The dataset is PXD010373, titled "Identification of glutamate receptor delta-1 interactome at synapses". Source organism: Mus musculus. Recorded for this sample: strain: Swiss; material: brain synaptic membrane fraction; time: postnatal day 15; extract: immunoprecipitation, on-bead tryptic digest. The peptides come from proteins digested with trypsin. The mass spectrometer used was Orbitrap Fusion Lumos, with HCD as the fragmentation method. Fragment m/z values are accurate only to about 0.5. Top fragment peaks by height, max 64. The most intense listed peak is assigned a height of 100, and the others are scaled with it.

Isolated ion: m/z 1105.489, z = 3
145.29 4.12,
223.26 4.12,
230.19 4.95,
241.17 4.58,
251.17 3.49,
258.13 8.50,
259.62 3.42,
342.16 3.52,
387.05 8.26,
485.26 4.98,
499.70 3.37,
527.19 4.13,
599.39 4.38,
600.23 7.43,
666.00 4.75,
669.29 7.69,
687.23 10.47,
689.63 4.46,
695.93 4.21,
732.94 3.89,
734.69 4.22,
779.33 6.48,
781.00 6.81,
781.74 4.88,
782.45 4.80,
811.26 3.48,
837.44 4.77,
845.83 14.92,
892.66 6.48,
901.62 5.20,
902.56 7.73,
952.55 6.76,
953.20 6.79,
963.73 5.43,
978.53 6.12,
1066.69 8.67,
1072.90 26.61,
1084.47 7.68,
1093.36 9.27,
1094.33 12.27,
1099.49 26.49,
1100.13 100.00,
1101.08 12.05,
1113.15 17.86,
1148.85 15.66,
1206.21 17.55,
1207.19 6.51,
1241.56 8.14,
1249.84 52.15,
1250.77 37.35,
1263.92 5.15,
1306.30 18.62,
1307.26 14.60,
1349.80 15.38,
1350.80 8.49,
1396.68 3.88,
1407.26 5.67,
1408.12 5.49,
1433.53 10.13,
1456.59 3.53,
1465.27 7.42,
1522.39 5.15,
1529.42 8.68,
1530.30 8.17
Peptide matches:
1) QEEDDSLSDAGTYTIETEAQDQEVEEARR 99%
Modified residues: none
Theoretical neutral mass: 3313.4342 Da
Share of listed intensity explained: 41%
Backbone bonds with an ion: 14 of 28
From protein: Centrosomal protein of 170 kDa protein B (Cep170b, Q80U49)
Taxon: Mus musculus
Measured neutral mass: 3313.445 Da
Stretches of unproven order: Q1-E2, T12-Y13, T14-I15, T17-E18, A19-R29
Assignments:
145.29 4.12 <?>,
223.26 4.12 <?>,
230.19 4.95 <a2>,
241.17 4.58 <b2-NH3>,
251.17 3.49 <?>,
258.13 8.50 <b2>,
259.62 3.42 <?>,
342.16 3.52 <?>,
387.05 8.26 <b3>,
485.26 4.98 <b4-NH3>,
499.70 3.37 <?>,
527.19 4.13 <?>,
599.39 4.38 <?>,
600.23 7.43 <b5-NH3>,
666.00 4.75 <y11^2+>,
669.29 7.69 <?>,
687.23 10.47 <b6-NH3>,
689.63 4.46 <?>,
695.93 4.21 <?>,
732.94 3.89 <?>,
734.69 4.22 <?>,
779.33 6.48 <?>,
781.00 6.81 <y13^2+>,
781.74 4.88 <?>,
782.45 4.80 <?>,
811.26 3.48 <?>,
837.44 4.77 <?>,
845.83 14.92 <y14^2+>,
892.66 6.48 <?>,
901.62 5.20 <?>,
902.56 7.73 <?>,
952.55 6.76 <y16^2+>,
953.20 6.79 <?>,
963.73 5.43 <?>,
978.53 6.12 <?>,
1066.69 8.67 <?>,
1072.90 26.61 <?>,
1084.47 7.68 <y18^2+>,
1093.36 9.27 <?>,
1094.33 12.27 <?>,
1099.49 26.49 <parent-H2O^3+>,
1100.13 100.00 <?>,
1101.08 12.05 <?>,
1113.15 17.86 <y19^2+>,
1148.85 15.66 <y20^2+>,
1206.21 17.55 <y21^2+>,
1207.19 6.51 <?>,
1241.56 8.14 <y10-H2O>,
1249.84 52.15 <y22^2+>,
1250.77 37.35 <?>,
1263.92 5.15 <?>,
1306.30 18.62 <y23^2+>,
1307.26 14.60 <?>,
1349.80 15.38 <y24^2+>,
1350.80 8.49 <?>,
1396.68 3.88 <?>,
1407.26 5.67 <y25^2+>,
1408.12 5.49 <?>,
1433.53 10.13 <?>,
1456.59 3.53 <?>,
1465.27 7.42 <?>,
1522.39 5.15 <?>,
1529.42 8.68 <y27^2+>,
1530.30 8.17 <?>